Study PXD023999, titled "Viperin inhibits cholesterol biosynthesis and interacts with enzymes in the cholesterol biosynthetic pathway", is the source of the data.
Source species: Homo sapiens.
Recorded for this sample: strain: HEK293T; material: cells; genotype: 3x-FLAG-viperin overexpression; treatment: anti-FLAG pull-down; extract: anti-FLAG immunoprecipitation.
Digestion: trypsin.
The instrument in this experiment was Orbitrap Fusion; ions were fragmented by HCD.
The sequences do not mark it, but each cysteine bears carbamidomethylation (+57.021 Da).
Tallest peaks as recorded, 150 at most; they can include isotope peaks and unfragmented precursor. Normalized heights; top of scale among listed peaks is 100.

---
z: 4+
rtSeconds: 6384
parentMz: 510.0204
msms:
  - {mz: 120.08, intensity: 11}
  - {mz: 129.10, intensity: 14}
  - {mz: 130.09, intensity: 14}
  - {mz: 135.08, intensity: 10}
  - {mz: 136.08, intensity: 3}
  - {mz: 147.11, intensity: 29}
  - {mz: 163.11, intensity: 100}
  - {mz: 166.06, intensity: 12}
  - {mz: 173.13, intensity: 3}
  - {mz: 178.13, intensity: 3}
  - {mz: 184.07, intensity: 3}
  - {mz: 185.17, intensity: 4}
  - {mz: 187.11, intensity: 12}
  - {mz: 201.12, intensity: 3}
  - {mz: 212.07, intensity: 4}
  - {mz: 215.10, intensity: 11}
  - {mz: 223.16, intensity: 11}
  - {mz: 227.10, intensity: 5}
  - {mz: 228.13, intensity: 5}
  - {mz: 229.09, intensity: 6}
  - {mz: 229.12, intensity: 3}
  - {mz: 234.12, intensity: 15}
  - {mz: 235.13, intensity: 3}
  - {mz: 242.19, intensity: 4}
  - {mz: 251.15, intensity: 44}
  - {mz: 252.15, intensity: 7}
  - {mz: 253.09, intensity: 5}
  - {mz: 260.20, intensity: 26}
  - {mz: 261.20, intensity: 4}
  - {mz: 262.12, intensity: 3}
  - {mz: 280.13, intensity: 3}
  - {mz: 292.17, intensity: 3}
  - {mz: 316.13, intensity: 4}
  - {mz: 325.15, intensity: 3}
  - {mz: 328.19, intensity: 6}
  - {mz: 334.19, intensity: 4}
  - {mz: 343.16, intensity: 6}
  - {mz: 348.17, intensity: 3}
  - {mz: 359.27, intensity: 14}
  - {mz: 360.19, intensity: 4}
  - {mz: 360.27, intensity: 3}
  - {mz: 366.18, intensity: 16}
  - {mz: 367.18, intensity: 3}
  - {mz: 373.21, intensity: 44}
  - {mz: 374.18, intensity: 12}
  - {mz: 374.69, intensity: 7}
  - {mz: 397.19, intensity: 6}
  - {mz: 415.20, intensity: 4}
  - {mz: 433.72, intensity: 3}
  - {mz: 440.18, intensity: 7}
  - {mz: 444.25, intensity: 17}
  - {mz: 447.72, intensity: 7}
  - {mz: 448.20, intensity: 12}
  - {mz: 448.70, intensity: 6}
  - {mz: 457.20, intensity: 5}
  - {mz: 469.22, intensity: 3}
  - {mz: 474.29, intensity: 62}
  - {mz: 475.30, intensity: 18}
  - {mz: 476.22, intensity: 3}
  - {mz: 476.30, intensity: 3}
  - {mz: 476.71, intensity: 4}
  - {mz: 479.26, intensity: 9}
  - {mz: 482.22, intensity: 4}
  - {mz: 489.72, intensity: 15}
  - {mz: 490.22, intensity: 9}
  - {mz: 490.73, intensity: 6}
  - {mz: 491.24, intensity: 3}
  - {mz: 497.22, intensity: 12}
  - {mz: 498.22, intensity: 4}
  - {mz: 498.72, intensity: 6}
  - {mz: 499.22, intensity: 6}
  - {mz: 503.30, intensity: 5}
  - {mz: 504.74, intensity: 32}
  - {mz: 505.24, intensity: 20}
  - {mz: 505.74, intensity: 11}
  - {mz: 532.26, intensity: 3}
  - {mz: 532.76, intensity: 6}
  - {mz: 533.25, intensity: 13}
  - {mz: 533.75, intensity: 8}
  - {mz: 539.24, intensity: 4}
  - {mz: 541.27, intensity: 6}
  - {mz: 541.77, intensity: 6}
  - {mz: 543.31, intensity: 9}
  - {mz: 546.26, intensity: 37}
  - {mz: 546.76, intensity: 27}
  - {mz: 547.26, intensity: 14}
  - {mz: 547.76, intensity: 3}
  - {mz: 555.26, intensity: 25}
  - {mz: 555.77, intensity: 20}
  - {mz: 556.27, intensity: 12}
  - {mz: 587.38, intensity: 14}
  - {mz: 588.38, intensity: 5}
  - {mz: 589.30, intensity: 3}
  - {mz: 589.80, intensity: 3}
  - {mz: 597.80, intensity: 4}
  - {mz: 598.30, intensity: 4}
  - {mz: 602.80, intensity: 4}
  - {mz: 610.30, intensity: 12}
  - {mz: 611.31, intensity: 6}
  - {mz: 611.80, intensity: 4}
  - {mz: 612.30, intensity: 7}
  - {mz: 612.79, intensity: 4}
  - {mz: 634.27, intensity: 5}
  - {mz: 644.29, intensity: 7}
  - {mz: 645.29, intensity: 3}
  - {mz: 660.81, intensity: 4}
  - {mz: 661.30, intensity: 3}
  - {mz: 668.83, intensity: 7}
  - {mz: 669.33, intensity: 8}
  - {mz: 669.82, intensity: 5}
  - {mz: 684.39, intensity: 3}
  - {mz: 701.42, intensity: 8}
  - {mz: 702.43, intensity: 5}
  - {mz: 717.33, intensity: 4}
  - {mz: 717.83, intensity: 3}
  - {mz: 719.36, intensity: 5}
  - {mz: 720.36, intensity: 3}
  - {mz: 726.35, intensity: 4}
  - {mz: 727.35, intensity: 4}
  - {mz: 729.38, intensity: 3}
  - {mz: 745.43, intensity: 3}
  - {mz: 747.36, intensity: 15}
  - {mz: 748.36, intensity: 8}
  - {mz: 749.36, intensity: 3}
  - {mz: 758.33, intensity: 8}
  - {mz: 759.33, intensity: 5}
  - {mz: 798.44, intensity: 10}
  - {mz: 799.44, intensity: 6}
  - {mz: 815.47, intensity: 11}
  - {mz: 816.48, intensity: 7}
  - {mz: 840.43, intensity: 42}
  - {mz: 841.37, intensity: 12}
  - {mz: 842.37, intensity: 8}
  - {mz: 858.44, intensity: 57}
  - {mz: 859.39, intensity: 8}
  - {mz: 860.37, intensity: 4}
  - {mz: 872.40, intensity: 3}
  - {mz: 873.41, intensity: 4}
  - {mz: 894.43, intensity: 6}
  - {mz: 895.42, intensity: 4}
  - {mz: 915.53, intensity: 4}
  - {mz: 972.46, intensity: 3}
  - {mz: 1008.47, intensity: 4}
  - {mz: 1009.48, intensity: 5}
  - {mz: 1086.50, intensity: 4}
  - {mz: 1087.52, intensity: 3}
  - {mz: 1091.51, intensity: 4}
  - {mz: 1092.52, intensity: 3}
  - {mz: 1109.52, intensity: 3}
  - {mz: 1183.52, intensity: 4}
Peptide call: LHDLMHFNTLNNIDVIK, very strong
PTMs: none; Theoretical neutral mass: 2036.0513 Da; Error: +0.6 ppm; Explained intensity: 54%; Cleavages seen: 14 of 16; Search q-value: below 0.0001; Organism: Homo sapiens; Residues the ladder does not order: L1-H2, L10-N11
What each peak is: 120.08 is imm F | 129.10 is y1-H2O | 130.09 is y1-NH3 | 147.11 is y1 | 187.11 is int. DV-CO | 201.12 is int. DL-CO | 215.10 is int. DV | 223.16 is a2 | 228.13 is int. LN | 229.09 is int. NN | 229.12 is int. DL | 234.12 is int. FN-CO | 235.13 is int. FN-CO M+1 | 242.19 is y2-H2O | 251.15 is b2 | 252.15 is b2 M+1 | 253.09 is int. HD | 260.20 is y2 | 261.20 is y2 M+1 | 262.12 is int. FN | 328.19 is int. IDV | 343.16 is int. NID | 348.17 is b3-H2O | 359.27 is y3 | 360.27 is y3 M+1 | 366.18 is b3 | 367.18 is b3 M+1 | 374.18 is b6(2+) | 374.69 is b6(2+) M+1 | 447.72 is b7(2+) | 457.20 is int. NNID | 474.29 is y4 | 475.30 is y4 M+1 | 476.30 is y4 M+2 | 479.26 is b4 | 497.22 is int. HDLM | 498.22 is int. HDLM M+1 | 504.74 is b8(2+) | 505.24 is b8(2+) M+1 | 505.74 is b8(2+) M+2 | 546.26 is b9-H2O(2+) | 546.76 is b9-H2O(2+) M+1 | 547.26 is b9-H2O(2+) M+2 | 547.76 is b9-H2O(2+) M+3 | 555.26 is b9(2+) | 555.77 is b9(2+) M+1 | 556.27 is b9(2+) M+2 | 587.38 is y5 | 588.38 is y5 M+1 | 602.80 is b10-H2O(2+) | 610.30 is b5 | 611.31 is b5 M+1 | 668.83 is b11(2+) | 669.33 is b11(2+) M+1 | 669.82 is b11(2+) M+2 | 684.39 is y6-NH3 | 701.42 is y6 | 717.33 is b12-NH3(2+) | 717.83 is b12-NH3(2+) M+1 | 719.36 is a6 | 720.36 is a6 M+1 | 747.36 is b6 | 748.36 is b6 M+1 | 749.36 is b6 M+2 | 798.44 is y7-NH3 | 799.44 is y7-NH3 M+1 | 894.43 is b7 | 1008.47 is b8 | 1009.48 is b8 M+1 | 1091.51 is b9-H2O | 1092.52 is b9-H2O M+1 | 1109.52 is b9